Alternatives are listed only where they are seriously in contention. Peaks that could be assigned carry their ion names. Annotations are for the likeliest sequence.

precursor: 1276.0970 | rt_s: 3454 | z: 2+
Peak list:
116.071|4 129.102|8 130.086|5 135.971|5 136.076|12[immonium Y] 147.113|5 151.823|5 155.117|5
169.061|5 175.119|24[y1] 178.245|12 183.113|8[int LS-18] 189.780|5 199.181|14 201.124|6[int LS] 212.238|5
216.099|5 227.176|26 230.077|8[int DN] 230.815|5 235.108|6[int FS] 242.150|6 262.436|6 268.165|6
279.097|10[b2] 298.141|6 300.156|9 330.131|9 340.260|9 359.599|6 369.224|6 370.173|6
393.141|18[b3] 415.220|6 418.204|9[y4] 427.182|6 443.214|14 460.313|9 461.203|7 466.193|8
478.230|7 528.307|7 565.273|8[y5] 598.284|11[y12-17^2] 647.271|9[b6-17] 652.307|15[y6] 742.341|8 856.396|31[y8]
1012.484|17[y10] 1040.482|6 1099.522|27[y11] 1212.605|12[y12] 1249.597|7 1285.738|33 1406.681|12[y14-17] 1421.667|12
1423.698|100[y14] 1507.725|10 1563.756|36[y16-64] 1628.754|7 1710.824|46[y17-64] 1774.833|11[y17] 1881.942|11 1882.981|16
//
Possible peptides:
1) YDNLTGIFGM[Oxidation]PNLSGVGFSFGADR: 99%
PTMs: oxidation on M10; Precursor mass error: -2.1 ppm; Matched intensity: 55%; Protein match: Histidine--tRNA ligase (hisS, A0A0S3UHC6); Protein's organism: Prevotella intermedia; Observed mass: 2550.179 Da; Stretches of unproven order: Y1-D2, L4-I7, F8-M10, P11-N12, G15-V16, G17-F18, G21-D23

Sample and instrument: Species of origin: Prevotella intermedia ATCC 25611 = DSM 20706. Experimental condition: strain: ATCC 25611; medium: brain-heart infusion and tryptic soy broth with hemin, vitamin K and cysteine; time: 24 h growth. Peptides were produced with trypsin as the protease. What were the spectra measured on? Orbitrap Fusion Lumos.